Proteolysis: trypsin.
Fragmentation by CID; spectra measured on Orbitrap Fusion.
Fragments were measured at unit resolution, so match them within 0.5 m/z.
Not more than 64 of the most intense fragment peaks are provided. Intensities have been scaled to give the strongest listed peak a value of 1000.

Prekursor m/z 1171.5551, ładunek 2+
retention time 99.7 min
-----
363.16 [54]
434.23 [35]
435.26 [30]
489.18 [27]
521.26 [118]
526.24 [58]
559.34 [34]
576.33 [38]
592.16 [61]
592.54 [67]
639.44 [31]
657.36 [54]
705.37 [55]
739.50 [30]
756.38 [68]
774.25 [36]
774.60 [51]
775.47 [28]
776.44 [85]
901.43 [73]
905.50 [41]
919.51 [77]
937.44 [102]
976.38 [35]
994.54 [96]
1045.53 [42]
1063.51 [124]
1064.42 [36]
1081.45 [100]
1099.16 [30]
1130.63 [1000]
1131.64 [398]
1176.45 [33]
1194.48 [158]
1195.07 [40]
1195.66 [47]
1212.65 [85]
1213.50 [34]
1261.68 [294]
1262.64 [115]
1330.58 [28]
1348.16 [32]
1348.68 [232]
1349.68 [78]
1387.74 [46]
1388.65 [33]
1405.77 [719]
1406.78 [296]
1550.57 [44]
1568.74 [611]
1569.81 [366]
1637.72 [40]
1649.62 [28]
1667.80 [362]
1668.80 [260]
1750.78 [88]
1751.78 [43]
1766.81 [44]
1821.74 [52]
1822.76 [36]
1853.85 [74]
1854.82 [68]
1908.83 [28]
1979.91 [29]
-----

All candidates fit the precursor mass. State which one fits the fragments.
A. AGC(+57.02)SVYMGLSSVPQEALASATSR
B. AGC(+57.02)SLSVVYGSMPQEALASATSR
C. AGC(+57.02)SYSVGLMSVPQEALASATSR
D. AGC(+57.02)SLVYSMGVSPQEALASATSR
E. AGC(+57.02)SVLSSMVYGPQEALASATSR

Option B: AGC(+57.02)SLSVVYGSMPQEALASATSR. The matched b and y ions number 14 for A, 27 for B, 14 for C, 16 for D and 15 for E.

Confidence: firm
Assignments: y11 = 1130.63, y14 = 1405.77, y15 = 1568.74, y11 M+1 = 1131.64, y15 M+1 = 1569.81, y16 = 1667.80, y14 M+1 = 1406.78, y12 = 1261.68, y16 M+1 = 1668.80, y13 = 1348.68, b12-H2O = 1194.48, b11-H2O = 1063.51, y5 = 521.26, y12 M+1 = 1262.64, b9 = 937.44, b11 = 1081.45, b10 = 994.54, b17 = 1750.78, y8 = 776.44, b12 = 1212.65, y13 M+1 = 1349.68, b9-H2O = 919.51, y18 = 1853.85, y18 M+1 = 1854.82, b8-H2O = 756.38, y7 = 705.37, y3 = 363.16, b7-H2O = 657.36, b18 = 1821.74, y14-H2O = 1387.74, y17 = 1766.81, b17 M+1 = 1751.78, y9 = 905.50, b16 = 1637.72, b6 = 576.33, b18 M+1 = 1822.76, b11-H2O M+1 = 1064.42, b8 = 774.25, y4 = 434.23, b10-H2O = 976.38, b12 M+1 = 1213.50, b20 = 1979.91, b19 = 1908.83, y13-H2O = 1330.58, b5 = 489.18